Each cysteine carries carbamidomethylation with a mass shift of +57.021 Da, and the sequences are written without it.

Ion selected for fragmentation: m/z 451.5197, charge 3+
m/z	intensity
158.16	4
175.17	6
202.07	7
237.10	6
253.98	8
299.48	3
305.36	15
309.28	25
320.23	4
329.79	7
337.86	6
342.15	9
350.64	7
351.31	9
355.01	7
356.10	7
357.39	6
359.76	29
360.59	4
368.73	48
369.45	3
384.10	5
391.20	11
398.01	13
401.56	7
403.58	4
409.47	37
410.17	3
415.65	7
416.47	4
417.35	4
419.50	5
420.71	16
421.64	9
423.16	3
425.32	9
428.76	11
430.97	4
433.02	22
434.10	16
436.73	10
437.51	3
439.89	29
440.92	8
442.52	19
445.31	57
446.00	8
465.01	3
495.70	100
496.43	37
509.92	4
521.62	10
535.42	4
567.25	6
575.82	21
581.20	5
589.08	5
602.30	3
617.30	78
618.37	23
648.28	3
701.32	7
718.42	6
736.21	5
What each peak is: b4 2+ at 253.98; b6-H2O 2+ at 359.76; b6 2+ at 368.73; y4 at 391.20; y6 at 617.30; y6 M+1 at 618.37; b6 at 736.21
Peptide candidates:
1) MSKCTQPEGDEA, probable, 95%
Modifications: only the fixed ones
Elemental formula: C52H85N15O23S2
Mass error: -0.8 ppm
Explained intensity: 24%
Bonds covered: 3 of 11
Precursor neutral mass: 1351.537 Da
Order taken from the database: M1-C4, T5-Q6, P7-E8, G9-A12

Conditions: The sample is from Homo sapiens. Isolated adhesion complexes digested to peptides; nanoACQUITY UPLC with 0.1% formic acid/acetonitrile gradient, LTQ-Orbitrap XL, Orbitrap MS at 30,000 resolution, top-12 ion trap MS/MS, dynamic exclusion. The fragment scans are low resolution (about ±0.5 m/z).